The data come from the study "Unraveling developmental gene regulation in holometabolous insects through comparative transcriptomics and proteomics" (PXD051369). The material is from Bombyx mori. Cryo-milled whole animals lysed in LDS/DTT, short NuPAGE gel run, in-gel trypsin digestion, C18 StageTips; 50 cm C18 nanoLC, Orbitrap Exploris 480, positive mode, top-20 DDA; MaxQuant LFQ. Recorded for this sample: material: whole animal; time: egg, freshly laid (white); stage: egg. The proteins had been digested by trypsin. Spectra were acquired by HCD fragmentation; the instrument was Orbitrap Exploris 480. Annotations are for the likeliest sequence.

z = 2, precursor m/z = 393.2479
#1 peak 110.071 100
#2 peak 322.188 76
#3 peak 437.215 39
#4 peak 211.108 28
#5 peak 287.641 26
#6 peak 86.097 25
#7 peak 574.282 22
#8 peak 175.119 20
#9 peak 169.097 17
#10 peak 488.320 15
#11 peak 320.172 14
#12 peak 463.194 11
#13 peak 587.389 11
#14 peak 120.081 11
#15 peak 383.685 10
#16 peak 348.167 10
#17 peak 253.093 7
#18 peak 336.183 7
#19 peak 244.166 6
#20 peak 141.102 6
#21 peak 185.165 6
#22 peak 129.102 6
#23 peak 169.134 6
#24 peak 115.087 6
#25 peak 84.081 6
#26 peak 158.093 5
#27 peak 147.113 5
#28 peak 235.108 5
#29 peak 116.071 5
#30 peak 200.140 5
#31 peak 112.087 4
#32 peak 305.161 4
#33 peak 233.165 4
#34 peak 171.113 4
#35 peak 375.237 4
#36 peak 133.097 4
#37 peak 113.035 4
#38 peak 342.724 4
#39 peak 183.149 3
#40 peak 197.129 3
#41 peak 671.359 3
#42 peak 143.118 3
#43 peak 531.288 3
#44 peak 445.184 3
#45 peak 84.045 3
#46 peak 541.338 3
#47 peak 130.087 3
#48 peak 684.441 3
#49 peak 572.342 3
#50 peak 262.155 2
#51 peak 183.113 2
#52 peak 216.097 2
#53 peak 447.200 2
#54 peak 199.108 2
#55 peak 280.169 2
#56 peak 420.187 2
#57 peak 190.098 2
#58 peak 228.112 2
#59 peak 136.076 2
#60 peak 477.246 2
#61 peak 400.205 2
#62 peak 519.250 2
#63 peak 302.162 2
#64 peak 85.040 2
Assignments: 86.097 imm. L/I | 112.087 imm. R-NH3 | 158.093 y1-NH3 | 171.113 a2 | 175.119 y1 | 199.108 b2 | 280.169 b3-H2O | 342.724 y6^2 | 375.237 y3 | 488.320 y4 | 587.389 y5 | 684.441 y6
Interpretation: TPVLVTR
Assignment confidence: 95%
Not ruled out: TVPLSIR 5%
The evidence is split between these peptides.
Mods: none | Chemical formula: C35H64N10O10 | Calculated monoisotopic mass: 784.4807 Da | Backbone bonds with an ion: 5 of 6 | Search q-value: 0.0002 | From protein: Protein windpipe (A0A8R2GCI9) | Protein's organism: Bombyx mori | Neutral mass: 784.481 Da | Stretches of unproven order: V5-T6